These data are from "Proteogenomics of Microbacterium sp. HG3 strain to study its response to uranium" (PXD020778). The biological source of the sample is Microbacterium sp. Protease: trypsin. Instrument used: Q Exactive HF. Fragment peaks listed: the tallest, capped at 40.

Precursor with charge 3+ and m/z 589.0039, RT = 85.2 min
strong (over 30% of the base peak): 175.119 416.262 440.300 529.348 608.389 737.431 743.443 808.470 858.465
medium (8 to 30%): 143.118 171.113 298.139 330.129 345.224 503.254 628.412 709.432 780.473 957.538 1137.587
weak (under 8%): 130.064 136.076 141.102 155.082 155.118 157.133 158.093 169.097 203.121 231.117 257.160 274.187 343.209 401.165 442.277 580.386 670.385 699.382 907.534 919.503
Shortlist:
- RAIVPAEAVDDVIAAVR [0.99]
Modifications: none; Molecular formula: C77H133N23O24; Calculated mass: 1763.9894 Da; Mass error: +0.3 ppm; Share of listed intensity explained: 90%; Backbone bonds with an ion: 12 of 16; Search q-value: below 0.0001; Residues the ladder does not order: R1-V4, P5-A6
Peaks accounted for: y1 175.119, y2 274.187, y3 345.224, y4 416.262, y5 529.348, y6 628.412, y7 743.443, y8 858.465, y9 957.538, b4 440.300, b6 608.389, b7 737.431, b8 808.470, b9 907.534, b11 1137.587, y1-NH3 158.093, y2-NH3 257.160, a7 709.432, a8 780.473, int. PA-CO 141.102, int. AV-CO 143.118, int. PA 169.097, int. AV 171.113, int. PAE 298.139, int. VDD 330.129, int. AVDD 401.165